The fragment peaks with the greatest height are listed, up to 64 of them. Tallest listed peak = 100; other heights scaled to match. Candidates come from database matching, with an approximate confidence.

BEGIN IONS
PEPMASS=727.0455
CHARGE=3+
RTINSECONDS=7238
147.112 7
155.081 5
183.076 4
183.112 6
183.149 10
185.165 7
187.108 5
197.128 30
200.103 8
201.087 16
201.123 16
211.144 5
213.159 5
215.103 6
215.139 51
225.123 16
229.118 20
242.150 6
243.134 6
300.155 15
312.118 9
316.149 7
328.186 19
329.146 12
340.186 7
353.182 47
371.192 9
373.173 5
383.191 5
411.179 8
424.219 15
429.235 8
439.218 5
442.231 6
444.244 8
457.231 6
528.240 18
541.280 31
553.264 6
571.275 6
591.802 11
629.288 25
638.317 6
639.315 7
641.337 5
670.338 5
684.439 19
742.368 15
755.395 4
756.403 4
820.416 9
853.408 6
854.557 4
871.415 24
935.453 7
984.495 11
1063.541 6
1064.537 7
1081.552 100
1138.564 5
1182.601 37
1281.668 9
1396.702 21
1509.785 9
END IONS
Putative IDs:
  EIQAEVLDVTPLEITHEDK | near certain, 99%
Molecular formula: C95H155N23O35
Error: +4.2 ppm
Matched intensity: 84%
Species: Bdellovibrio bacteriovorus
Neutral mass: 2178.115 Da
Fragment ions:
y1 147.112
int AE-H2O 183.076
int VT-H2O 183.112
int PL-CO 183.149
int VL-CO 185.165
int DV-CO 187.108
int QA 200.103
int AE 201.087
int VT 201.123
int PL 211.144
int VL 213.159
int DV 215.103
a2 215.139
b2-H2O 225.123
int EV 229.118
int IQ 242.150
b2 243.134
int AEV 300.155
int DVT 316.149
int VLD 328.186
int QAE 329.146
int PLE 340.186
b3-H2O 353.182
b3 371.192
y3-H2O 373.173
b4-H2O 424.219
int LDVT 429.235
b4 442.231
int EVLD 457.231
y4 528.240
y9(2+) 541.280
b5-H2O 553.264
b5 571.275
y10(2+) 591.802
y5 629.288
y11(2+) 641.337
b6 670.338
y6 742.368
y13(2+) 755.395
y7-H2O 853.408
y7 871.415
y8 984.495
y9-H2O 1063.541
y9-NH3 1064.537
y9 1081.552
y10 1182.601
y11 1281.668
y12 1396.702
y13 1509.785

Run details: Sample conditions: organism: Bdellovibrio bacteriovorus; material: cells; extract: whole cell extract; method: Q Exactive, HCD, 120 min gradient. The proteins were cleaved with trypsin. Spectra were acquired by HCD fragmentation.